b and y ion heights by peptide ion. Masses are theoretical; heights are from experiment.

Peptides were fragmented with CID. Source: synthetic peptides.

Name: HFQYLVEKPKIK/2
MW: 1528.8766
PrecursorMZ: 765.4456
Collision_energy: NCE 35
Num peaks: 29
260.197 6 y2
285.135 47 b2
388.292 5 y3
413.193 10 b3
421.279 2 y7^2
459.229 2 b7^2
485.345 44 y4
523.277 4 b8^2
559.353 5 y9^2
571.803 10 b9^2
576.257 20 b4
613.440 45 y5
623.382 6 y10^2
635.851 28 b10^2
689.341 39 b5
692.393 100 b11^2
696.916 65 y11^2
742.482 46 y6
788.409 44 b6
841.551 37 y7
917.452 67 b7
954.635 33 y8
1045.547 35 b8
1117.698 52 y9
1142.599 4 b9
1245.757 76 y10
1270.694 9 b10
1383.778 4 b11
1392.825 13 y11

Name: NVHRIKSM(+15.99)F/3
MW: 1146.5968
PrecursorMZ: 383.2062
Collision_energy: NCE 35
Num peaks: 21
166.086 10 y1
176.092 1 b3^2
214.119 9 b2
254.143 3 b4^2
310.685 2 b5^2
313.122 2 y2
321.170 2 y5^2
351.178 2 b3
374.732 5 b6^2
399.221 12 y6^2
400.154 1 y3
418.248 1 b7^2
467.750 100 y7^2
491.766 14 b8^2
507.279 1 b4
517.284 18 y8^2
528.249 1 y4
620.363 1 b5
641.333 2 y5
748.458 1 b6
797.434 1 y6

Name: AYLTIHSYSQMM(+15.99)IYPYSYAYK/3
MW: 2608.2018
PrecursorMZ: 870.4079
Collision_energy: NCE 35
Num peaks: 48
272.642 1 y4^2
310.176 2 y2
348.192 1 b3
350.195 1 b6^2
381.213 4 y3
446.216 9 y7^2
449.239 2 b4
475.243 4 b8^2
527.748 10 y8^2
544.277 9 y4
562.324 3 b5
582.788 8 b10^2
584.290 3 y9^2
631.309 9 y5
648.308 15 b11^2
657.807 8 y10^2
699.382 10 b6
721.826 84 b12^2
723.328 23 y11^2
778.368 100 b13^2
786.414 8 b7
787.357 15 y12^2
794.372 18 y6
859.899 53 b14^2
891.425 100 y7
908.426 12 b15^2
912.405 3 y14^2
949.478 8 b8
955.921 6 y15^2
989.958 8 b16^2
1033.474 9 b17^2
1036.510 7 b9
1054.488 92 y8
1080.992 4 y17^2
1115.005 7 b18^2
1131.516 14 y18^2
1150.524 7 b19^2
1164.568 16 b10
1167.572 26 y9
1232.055 14 b20^2
1269.590 4 y20^2
1295.609 10 b11
1314.608 9 y10
1442.644 7 b12
1445.648 3 y11
1555.728 5 b13
1718.792 4 b14
1815.844 1 b15

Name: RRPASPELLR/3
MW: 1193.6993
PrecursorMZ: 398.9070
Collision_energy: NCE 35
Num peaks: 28
157.108 9 b2^2
175.119 56 y1
201.147 1 y3^2
205.635 1 b3^2
241.153 8 b4^2
284.669 26 b5^2
288.203 13 y2
313.210 8 b2
314.195 79 y5^2
333.196 8 b6^2
357.711 4 y6^2
393.229 100 y7^2
397.717 1 b7^2
401.287 10 y3
410.262 1 b3
441.756 5 y8^2
454.259 67 b8^2
481.299 2 b4
510.801 67 b9^2
519.806 23 y9^2
530.330 26 y4
568.331 98 b5
627.382 59 y5
714.414 9 y6
785.452 2 y7
794.427 1 b7
882.504 14 y8
907.511 2 b8

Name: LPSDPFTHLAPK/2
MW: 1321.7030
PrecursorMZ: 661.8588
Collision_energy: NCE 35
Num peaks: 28
211.144 3 b2
244.166 16 y2
298.176 2 b3
315.203 8 y3
407.235 1 y7^2
413.203 32 b4
428.287 4 y4
448.219 1 b8^2
455.761 16 y8^2
504.761 2 b9^2
510.256 1 b5
513.274 5 y9^2
540.280 3 b10^2
556.790 18 y10^2
565.346 5 y5
588.806 2 b11^2
605.317 100 y11^2
666.393 2 y6
758.372 2 b7
813.462 3 y7
895.431 5 b8
910.515 74 y8
1008.515 11 b9
1025.542 10 y9
1079.552 44 b10
1112.573 19 y10
1176.605 1 b11
1209.626 2 y11

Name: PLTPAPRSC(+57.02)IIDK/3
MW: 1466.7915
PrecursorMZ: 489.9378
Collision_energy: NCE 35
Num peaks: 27
147.113 1 y1
188.116 1 y3^2
211.144 14 b2
262.140 2 y2
312.192 14 b3
367.221 1 b7^2
375.224 1 y3
409.245 1 b4
410.737 1 b8^2
446.239 1 y7^2
480.282 4 b5
494.766 4 y8^2
530.284 4 y9^2
547.295 5 b10^2
578.811 100 y10^2
603.837 2 b11^2
629.335 76 y11^2
648.339 1 y5
661.350 7 b12^2
685.877 29 y12^2
733.436 1 b7
735.371 1 y6
820.468 1 b8
891.472 1 y7
980.498 1 b9
988.524 1 y8
1093.582 1 b10